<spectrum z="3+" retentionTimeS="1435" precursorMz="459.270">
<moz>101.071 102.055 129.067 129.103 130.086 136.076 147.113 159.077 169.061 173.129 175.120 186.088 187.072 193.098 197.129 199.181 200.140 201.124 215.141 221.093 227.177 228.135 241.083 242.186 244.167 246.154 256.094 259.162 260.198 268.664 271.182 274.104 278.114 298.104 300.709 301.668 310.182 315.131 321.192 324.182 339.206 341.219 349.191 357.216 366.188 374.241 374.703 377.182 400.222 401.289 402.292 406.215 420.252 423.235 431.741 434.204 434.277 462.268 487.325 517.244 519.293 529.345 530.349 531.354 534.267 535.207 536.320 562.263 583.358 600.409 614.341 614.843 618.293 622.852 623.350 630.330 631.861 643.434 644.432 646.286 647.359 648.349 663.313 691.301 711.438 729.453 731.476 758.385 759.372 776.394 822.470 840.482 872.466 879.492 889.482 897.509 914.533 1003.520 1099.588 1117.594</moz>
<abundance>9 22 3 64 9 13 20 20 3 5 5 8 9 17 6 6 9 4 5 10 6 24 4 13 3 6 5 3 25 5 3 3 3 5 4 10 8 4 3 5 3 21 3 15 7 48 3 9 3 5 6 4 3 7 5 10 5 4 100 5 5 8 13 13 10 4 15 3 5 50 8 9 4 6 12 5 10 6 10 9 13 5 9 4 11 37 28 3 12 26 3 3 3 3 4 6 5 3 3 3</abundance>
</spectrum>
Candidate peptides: {"IKGYGQEIINLK": "almost certain, 99%"}
Mods: none | Molecular formula: C63H106N16O18 | Intensity explained: 66% | Backbone bonds with an ion: 10 of 11 | Taxon: Methanococcus maripaludis | Neutral mass: 1374.788 Da | Order not fixed by the main ion series: G3-Y4
Annotation: 101.071 imm Q, 102.055 imm E, 129.103 y1-H2O, 130.086 y1-NH3, 136.076 imm Y, 147.113 y1, 186.088 int GQ, 193.098 int GY-CO, 199.181 int II-CO, 200.140 int IN-CO, 221.093 int GY, 227.177 int II, 228.135 int IN, 242.186 b2, 244.167 y4^2, 260.198 y2, 278.114 int GYG, 300.709 y5^2, 315.131 int GQE, 324.182 b6^2, 341.219 int IIN, 349.191 int KGY, 357.216 y3-NH3, 374.241 y3, 420.252 y7-H2O^2, 434.277 a4, 462.268 b4, 487.325 y4, 519.293 b5, 600.409 y5, 622.852 y11-H2O^2, 623.350 y11-NH3^2, 630.330 b6-NH3, 631.861 y11^2, 647.359 b6, 711.438 y6-H2O, 729.453 y6, 758.385 b7-H2O, 759.372 b7-NH3, 776.394 b7, 840.482 y7-NH3, 889.482 b8, 897.509 y8-NH3, 914.533 y8, 1099.588 b10-NH3, 1117.594 y10-NH3

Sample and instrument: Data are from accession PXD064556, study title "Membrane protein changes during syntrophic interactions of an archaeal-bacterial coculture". Species listed for the study: Nitratidesulfovibrio vulgaris str. Hildenborough and Methanococcus maripaludis S2. The study examines how membrane proteins change when the methanogenic archaeon Methanococcus maripaludis grows in syntrophic coculture with the bacterium Desulfovibrio vulgaris. Monocultures of each partner and cocultures were grown anaerobically in CCMA medium to stationary phase, in 5 biological replicates each, and analysed by label-free proteomics. Sample details: treatment: monoculture; material: whole cells; medium: CCMA medium, anaerobic, 37 °C; time: stationary phase. Digestion enzyme: trypsin. Spectra were recorded on Orbitrap Exploris 480 using HCD fragmentation.